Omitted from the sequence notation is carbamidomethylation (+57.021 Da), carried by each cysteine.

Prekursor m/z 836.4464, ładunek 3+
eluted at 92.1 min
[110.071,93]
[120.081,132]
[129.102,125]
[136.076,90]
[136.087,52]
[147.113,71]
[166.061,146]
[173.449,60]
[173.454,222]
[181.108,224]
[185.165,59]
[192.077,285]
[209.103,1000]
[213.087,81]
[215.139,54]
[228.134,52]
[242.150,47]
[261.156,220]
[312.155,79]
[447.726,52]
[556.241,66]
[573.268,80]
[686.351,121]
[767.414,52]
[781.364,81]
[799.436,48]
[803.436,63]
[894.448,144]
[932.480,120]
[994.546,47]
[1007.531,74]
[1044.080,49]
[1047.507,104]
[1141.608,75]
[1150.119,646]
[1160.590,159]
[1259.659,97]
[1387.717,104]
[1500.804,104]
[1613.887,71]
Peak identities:
  110.071 imm. H
  120.081 imm. F
  129.102 y1-H2O
  147.113 y1
  181.108 a2
  209.103 b2
  213.087 int(PD)
  215.139 int(LT)
  228.134 int(NI)
  242.150 int(LQ)
  261.156 y2
  312.155 int(PDV)
  447.726 b8²⁺
  573.268 int(PDVFN)
  686.351 int(PDVFNI)
  781.364 b7
  803.436 y7
  894.448 b8
  932.480 y8
  994.546 y17²⁺
  1007.531 b9
  1044.080 y18²⁺
  1047.507 y9
  1141.608 y20-NH3²⁺
  1150.119 y20²⁺
  1160.590 y10
  1259.659 y11
  1387.717 y12
  1500.804 y13
  1613.887 y14
Peptide: AHPDVFNILLQVLDEGRLTDNK
Assignment confidence: firm, 99%
Mods: none
Chemical formula: C111H179N31O35
Theoretical neutral mass: 2506.3180 Da
Mass error: -0.2 ppm
Share of listed intensity explained: 80%
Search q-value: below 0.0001

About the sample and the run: The study's record names Sulfurospirillum multivorans and Sulfurospirillum cavolei NBRC 109482. Proteolysis was carried out with trypsin. Acquisition details: instrument Orbitrap Fusion, fragmentation HCD.